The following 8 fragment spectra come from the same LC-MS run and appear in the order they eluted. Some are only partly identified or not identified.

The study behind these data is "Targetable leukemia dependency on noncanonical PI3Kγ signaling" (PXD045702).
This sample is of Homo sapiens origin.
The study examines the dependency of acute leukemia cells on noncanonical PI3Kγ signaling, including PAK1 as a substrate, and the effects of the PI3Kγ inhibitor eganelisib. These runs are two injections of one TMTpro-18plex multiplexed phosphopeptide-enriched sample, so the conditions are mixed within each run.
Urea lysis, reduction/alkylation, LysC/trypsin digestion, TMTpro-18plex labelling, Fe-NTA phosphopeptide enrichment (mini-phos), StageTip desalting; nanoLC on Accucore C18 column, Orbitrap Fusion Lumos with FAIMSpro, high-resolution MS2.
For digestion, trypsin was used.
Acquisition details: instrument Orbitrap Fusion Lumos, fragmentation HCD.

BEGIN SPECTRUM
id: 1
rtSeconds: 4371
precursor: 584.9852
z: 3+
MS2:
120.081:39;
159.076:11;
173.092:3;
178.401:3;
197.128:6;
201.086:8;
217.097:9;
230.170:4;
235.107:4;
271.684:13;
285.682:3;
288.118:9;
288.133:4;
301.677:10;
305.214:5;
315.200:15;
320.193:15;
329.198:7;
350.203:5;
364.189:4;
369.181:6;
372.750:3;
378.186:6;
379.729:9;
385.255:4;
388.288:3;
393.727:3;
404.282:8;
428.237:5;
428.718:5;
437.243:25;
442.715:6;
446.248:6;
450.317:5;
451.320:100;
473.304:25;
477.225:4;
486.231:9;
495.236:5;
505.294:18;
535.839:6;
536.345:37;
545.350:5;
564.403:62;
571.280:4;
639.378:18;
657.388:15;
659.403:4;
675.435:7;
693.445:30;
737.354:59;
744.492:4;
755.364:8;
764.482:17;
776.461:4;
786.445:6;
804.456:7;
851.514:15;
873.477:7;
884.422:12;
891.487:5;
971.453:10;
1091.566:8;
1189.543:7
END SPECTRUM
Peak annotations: 451.32 = y1, 564.40 = y2, 693.45 = y3, 764.48 = y4, 851.51 = y5, 404.28 = b1, 571.28 = b2, 755.36 = b4, 1189.54 = b8, 675.44 = y3-H2O, 473.30 = b2-H3PO4, 657.39 = b4-H3PO4, 737.35 = b4-H2O, 804.46 = b5-H3PO4, 884.42 = b5-H2O, 891.49 = b6-H3PO4, 971.45 = b6-H2O, 1091.57 = b8-H3PO4, 159.08 = internal SA, 173.09 = internal AE-CO, 201.09 = internal AE, 217.10 = internal SF-H2O, 235.11 = internal SF, 288.12 = internal SAE, 120.08 = immonium F, 305.21 = tag ion
Interpretation: (+304.21)-VS(+79.97)PSFSAELK(+304.21) (0.99)
Share of listed intensity explained: 61%; Protein: Origin recognition complex subunit 2 (ORC2, Q13416)

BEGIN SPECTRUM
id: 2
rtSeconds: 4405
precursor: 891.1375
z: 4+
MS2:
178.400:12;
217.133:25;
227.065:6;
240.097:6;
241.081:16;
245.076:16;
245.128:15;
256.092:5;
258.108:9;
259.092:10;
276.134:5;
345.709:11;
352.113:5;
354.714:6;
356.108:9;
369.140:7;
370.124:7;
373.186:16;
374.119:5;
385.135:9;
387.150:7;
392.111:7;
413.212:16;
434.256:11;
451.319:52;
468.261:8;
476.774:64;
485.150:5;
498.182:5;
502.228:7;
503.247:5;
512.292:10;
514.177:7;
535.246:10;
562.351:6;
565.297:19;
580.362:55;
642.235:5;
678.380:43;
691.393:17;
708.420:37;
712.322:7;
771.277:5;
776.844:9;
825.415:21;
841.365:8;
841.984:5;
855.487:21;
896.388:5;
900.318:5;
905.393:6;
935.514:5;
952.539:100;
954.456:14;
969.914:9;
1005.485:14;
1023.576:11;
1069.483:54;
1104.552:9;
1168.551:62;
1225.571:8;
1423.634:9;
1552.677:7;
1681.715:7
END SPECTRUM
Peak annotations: 451.32 = y1, 580.36 = y2, 708.42 = y3, 354.71 = y3++, 855.49 = y4, 952.54 = y5, 476.77 = y5++, 1023.58 = y6, 512.29 = y6++, 434.26 = b1, 565.30 = b2, 678.38 = b3, 825.42 = b4, 954.46 = b5, 1069.48 = b6, 1168.55 = b7, 1225.57 = b8, 562.35 = y2-H2O, 691.39 = y3-NH3, 345.71 = y3-H2O++, 935.51 = y5-NH3, 468.26 = y5-NH3++, 1005.49 = b6-CH4SO, 1104.55 = b7-CH4SO, 1423.63 = b10-H3PO4, 1552.68 = b11-H3PO4, 1681.72 = b12-H3PO4, 217.13 = internal PF-CO, 227.07 = internal ED-H2O, 240.10 = internal EQ-H2O, 241.08 = internal EE-H2O, 245.08 = internal ED, 245.13 = internal PF, 258.11 = internal EQ, 259.09 = internal EE, 276.13 = internal FQ, 356.11 = internal EED-H2O, 369.14 = internal EEQ-H2O, 373.19 = internal PFQ, 374.12 = internal EED, 387.15 = internal EEQ, 392.11 = internal M(+15.99)ED, 502.23 = internal PFQE
Interpretation: (+304.21)-EMLM(+15.99)EDVGS(+79.97)EEEQEEEDEAPFQEK(+304.21) (0.99)
Share of listed intensity explained: 85%; Protein: Nuclear ubiquitous casein and cyclin-dependent kinase substrate 1 (NUCKS1, Q9H1E3)

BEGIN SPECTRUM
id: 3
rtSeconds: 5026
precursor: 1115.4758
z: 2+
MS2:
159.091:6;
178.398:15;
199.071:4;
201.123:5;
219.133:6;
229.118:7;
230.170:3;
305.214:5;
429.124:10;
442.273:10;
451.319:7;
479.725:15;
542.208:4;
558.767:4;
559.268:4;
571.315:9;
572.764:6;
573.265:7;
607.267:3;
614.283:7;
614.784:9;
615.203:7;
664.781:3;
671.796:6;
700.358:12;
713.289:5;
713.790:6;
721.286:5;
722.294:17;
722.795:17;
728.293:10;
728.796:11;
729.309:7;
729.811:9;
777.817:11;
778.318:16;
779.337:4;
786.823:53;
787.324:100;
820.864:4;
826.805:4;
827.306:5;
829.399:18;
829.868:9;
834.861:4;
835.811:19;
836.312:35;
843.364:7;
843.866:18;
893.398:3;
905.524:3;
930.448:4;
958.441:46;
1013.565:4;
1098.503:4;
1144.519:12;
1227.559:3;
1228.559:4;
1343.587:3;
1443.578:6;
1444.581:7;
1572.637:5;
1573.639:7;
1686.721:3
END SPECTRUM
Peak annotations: 219.13 = y2, 442.27 = b1, 571.32 = b2, 700.36 = b3, 829.40 = b4, 958.44 = b5, 1144.52 = b6, 835.81 = b10++, 201.12 = y2-H2O, 1227.56 = b7-H3PO4, 614.28 = b7-H3PO4++, 671.80 = b8-H3PO4++, 729.31 = b9-H3PO4++, 1572.64 = b10-H3PO4, 786.82 = b10-H3PO4++, 826.81 = b10-H2O++, 843.36 = b11-H3PO4++, 930.45 = a5, 159.09 = immonium W, 305.21 = tag ion, 614.78 = b7-H3PO4++ isotope, 729.81 = b9-H3PO4++ isotope, 787.32 = b10-H3PO4++ isotope, 827.31 = b10-H2O++ isotope, 836.31 = b10++ isotope, 1228.56 = b7-H3PO4 isotope, 1573.64 = b10-H3PO4 isotope
Interpretation: (+304.21)-HEEEEWT(+79.97)DDDLVESL (0.99)
Share of listed intensity explained: 61%; Protein: Cyclin-H (CCNH, P51946)

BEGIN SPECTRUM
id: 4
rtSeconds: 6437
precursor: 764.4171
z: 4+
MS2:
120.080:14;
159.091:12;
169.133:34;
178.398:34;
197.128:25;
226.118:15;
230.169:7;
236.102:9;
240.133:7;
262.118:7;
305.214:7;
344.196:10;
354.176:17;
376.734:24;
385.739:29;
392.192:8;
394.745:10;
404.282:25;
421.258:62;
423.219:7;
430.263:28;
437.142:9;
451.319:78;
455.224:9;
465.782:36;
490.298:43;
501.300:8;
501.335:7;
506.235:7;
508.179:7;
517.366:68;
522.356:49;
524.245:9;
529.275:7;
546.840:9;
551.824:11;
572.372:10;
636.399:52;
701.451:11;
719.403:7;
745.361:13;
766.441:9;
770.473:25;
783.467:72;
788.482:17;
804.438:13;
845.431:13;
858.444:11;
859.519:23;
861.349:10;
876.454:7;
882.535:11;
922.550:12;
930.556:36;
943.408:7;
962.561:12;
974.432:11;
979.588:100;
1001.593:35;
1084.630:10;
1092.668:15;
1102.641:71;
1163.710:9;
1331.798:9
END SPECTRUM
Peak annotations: 451.32 = y1, 522.36 = y2, 636.40 = y3, 783.47 = y4, 882.54 = y5, 979.59 = y6, 490.30 = y6++, 1092.67 = y7, 546.84 = y7++, 1163.71 = y8, 1331.80 = y10, 404.28 = b1, 517.37 = b2, 701.45 = b4, 788.48 = b5, 859.52 = b6, 930.56 = b7, 1001.59 = b8, 1102.64 = b9, 766.44 = y4-NH3, 962.56 = y6-NH3, 770.47 = b5-H2O, 1084.63 = b9-H2O, 169.13 = internal PV-CO, 197.13 = internal PV, 226.12 = internal PQ, 240.13 = internal PAA, 262.12 = internal FN, 344.20 = internal PVF, 354.18 = internal PQQ, 437.14 = internal TS(+79.97)PA, 455.22 = internal TPQQ, 529.28 = internal PVFNA, 120.08 = immonium F, 305.21 = tag ion
Interpretation: (+304.21)-VLPSSAAATPQQTS(+79.97)PAALPVFNAK(+304.21) (0.90); alternatively (+304.21)-VLPSSAAATPQQT(+79.97)SPAALPVFNAK(+304.21) (0.10)
Share of listed intensity explained: 69%; Protein: Enhancer of polycomb homolog 1 (EPC1, Q9H2F5)

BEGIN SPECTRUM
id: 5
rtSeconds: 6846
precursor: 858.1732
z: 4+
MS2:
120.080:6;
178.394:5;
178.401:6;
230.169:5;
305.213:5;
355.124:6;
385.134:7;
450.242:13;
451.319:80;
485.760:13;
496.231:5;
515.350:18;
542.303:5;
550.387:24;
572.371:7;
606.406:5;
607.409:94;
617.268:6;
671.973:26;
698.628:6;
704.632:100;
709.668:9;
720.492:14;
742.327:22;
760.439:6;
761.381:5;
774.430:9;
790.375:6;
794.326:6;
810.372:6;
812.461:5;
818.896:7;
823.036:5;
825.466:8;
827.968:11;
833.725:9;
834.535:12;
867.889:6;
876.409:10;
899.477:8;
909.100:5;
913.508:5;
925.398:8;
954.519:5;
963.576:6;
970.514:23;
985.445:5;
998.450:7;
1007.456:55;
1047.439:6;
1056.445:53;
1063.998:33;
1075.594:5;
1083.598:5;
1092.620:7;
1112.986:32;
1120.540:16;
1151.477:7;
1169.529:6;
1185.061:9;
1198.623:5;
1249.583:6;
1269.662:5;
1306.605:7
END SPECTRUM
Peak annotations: 451.32 = y1, 550.39 = y2, 607.41 = y3, 720.49 = y4, 834.54 = y5, 963.58 = y6, 1092.62 = y7, 496.23 = b5++, 810.37 = b10++, 867.89 = b11++, 925.40 = b12++, 617.27 = b12+++, 1056.45 = b14++, 704.63 = b14+++, 1112.99 = b15++, 742.33 = b15+++, 1169.53 = b16++, 823.04 = b17+++, 1075.59 = y7-NH3, 761.38 = b10-H3PO4++, 818.90 = b11-H3PO4++, 876.41 = b12-H3PO4++, 1007.46 = b14-H3PO4++, 1047.44 = b14-H2O++, 1064.00 = b15-H3PO4++, 1120.54 = b16-H3PO4++, 1185.06 = b17-H3PO4++, 1249.58 = b18-H3PO4++, 1306.61 = b19-H3PO4++, 120.08 = immonium F, 305.21 = tag ion
Interpretation: (+304.21)-RTS(+79.97)FDDRLEDDDFDLIEENLGVK(+304.21) (0.70); alternatively (+304.21)-RT(+79.97)SFDDRLEDDDFDLIEENLGVK(+304.21) (0.30)
Protein: Transcription elongation factor SPT6 (SUPT6H, Q7KZ85)

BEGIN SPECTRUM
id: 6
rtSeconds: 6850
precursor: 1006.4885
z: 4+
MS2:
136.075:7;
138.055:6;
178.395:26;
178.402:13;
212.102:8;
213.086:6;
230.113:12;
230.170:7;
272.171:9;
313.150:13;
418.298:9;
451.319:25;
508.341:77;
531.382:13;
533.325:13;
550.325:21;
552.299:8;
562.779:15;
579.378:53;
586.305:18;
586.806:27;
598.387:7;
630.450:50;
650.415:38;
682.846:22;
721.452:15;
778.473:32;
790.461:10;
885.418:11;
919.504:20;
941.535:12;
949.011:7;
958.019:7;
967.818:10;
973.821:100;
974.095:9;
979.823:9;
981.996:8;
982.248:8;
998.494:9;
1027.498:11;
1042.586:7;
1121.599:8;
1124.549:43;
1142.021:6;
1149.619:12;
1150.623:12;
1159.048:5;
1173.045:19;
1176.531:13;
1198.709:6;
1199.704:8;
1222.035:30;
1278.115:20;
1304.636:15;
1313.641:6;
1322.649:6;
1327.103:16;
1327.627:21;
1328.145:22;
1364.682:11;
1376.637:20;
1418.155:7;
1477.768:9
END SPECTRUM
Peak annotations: 451.32 = y1, 508.34 = y2, 579.38 = y3, 650.42 = y4, 721.45 = y5, 778.47 = y6, 941.54 = y7, 1042.59 = y8, 418.30 = b1, 533.33 = b2, 790.46 = b5, 919.50 = b6, 1121.60 = b8, 1364.68 = b10, 1477.77 = b11, 1142.02 = b18++, 1222.04 = b19++, 1327.10 = b21++, 1376.64 = b22++, 1173.05 = b19-H3PO4++, 1278.12 = b21-H3PO4++, 1418.16 = b23-H2O++, 982.00 = parent-H3PO4++++, 212.10 = internal TQ-H2O, 230.11 = internal TQ, 136.08 = immonium Y, 982.25 = parent-H3PO4++++ isotope
Interpretation: (+304.21)-LDGSLETTNEILDS(+79.97)ASHDC(+57.02)PLVTQTYGAAAGK(+304.21) (0.45); alternatively (+304.21)-LDGSLETTNEILDSAS(+79.97)HDC(+57.02)PLVTQTYGAAAGK(+304.21) (0.45)
Protein: WD repeat domain phosphoinositide-interacting protein 2 (WIPI2, Q9Y4P8)

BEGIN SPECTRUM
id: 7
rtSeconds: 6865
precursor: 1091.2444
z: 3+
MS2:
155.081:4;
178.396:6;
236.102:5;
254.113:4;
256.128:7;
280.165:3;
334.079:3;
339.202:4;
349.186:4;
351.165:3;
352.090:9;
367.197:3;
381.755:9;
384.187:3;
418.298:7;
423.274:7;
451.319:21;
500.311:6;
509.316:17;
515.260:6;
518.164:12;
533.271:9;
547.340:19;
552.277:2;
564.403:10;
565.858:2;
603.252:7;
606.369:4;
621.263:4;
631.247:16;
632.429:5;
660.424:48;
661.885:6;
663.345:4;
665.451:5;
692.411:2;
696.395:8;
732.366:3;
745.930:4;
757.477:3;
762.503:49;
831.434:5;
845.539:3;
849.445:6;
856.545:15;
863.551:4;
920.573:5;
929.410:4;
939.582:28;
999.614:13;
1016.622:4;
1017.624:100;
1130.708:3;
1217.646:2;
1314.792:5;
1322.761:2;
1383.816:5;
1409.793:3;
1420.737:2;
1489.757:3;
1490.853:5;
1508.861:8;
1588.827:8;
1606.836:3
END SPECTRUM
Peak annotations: 451.32 = y1, 564.40 = y2, 665.45 = y3, 762.50 = y4, 381.76 = y4++, 863.55 = y5, 920.57 = y6, 1017.62 = y7, 509.32 = y7++, 1130.71 = y8, 565.86 = y8++, 1314.79 = y10, 418.30 = b1, 547.34 = b2, 660.42 = b3, 757.48 = b4, 856.55 = b5, 1420.74 = b10, 1606.84 = b12, 845.54 = y5-H2O, 423.27 = y5-H2O++, 999.61 = y7-H2O, 500.31 = y7-H2O++, 1383.82 = y11-H3PO4, 692.41 = y11-H3PO4++, 939.58 = b6-H3PO4, 1217.65 = b8-H2O, 1322.76 = b10-H3PO4, 1409.79 = b11-H3PO4, 1489.76 = b11-H2O, 1508.86 = b12-H3PO4, 1588.83 = b12-H2O, 632.43 = a3, 155.08 = internal PG, 256.13 = internal PTG, 334.08 = internal PSS(+79.97)-H2O, 352.09 = internal PSS(+79.97), 384.19 = internal PTGQ
Interpretation: (+304.21)-IEIPVT(+79.97)PTGQSVPSS(+79.97)PSIPGTPTLK(+304.21) (0.95)
Share of listed intensity explained: 76%; Protein: mRNA (2'-O-methyladenosine-N(6)-)-methyltransferase (PCIF1, Q9H4Z3)

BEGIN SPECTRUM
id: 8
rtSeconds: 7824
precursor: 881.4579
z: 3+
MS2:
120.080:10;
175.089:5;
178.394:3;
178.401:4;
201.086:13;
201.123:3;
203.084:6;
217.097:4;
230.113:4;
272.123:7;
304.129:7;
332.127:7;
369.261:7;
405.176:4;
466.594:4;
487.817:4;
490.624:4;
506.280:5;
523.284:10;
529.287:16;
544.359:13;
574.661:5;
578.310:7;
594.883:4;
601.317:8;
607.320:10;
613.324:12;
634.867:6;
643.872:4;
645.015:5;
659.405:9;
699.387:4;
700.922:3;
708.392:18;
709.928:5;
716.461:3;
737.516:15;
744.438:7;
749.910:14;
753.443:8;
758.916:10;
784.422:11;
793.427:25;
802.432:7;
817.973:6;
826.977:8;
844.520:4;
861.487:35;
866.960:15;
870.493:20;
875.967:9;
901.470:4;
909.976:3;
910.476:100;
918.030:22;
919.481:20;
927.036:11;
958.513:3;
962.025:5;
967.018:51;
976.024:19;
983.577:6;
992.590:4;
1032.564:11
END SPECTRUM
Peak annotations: 737.52 = b1, 369.26 = b1++, 643.87 = b6++, 708.39 = b7++, 758.92 = b8++, 802.43 = b9++, 875.97 = b10++, 919.48 = b11++, 976.02 = b12++, 1032.56 = b13++, 230.11 = y3-H2O, 487.82 = b4-H3PO4++, 544.36 = b5-H3PO4++, 594.88 = b6-H3PO4++, 634.87 = b6-H2O++, 659.41 = b7-H3PO4++, 699.39 = b7-H2O++, 709.93 = b8-H3PO4++, 749.91 = b8-H2O++, 753.44 = b9-H3PO4++, 793.43 = b9-H2O++, 826.98 = b10-H3PO4++, 866.96 = b10-H2O++, 870.49 = b11-H3PO4++, 910.48 = b11-H2O++, 927.04 = b12-H3PO4++, 967.02 = b12-H2O++, 983.58 = b13-H3PO4++, 175.09 = internal MA-CO, 201.09 = internal AE, 201.12 = internal SL, 203.08 = internal MA, 272.12 = internal AEA, 332.13 = internal MAE, 120.08 = immonium F
Interpretation: (+304.21)-K(+304.21)PAS(+79.97)ITETSFSLLMAEAAS (0.99)
Share of listed intensity explained: 69%; Protein: Zinc finger protein 644 (ZNF644, Q9H582)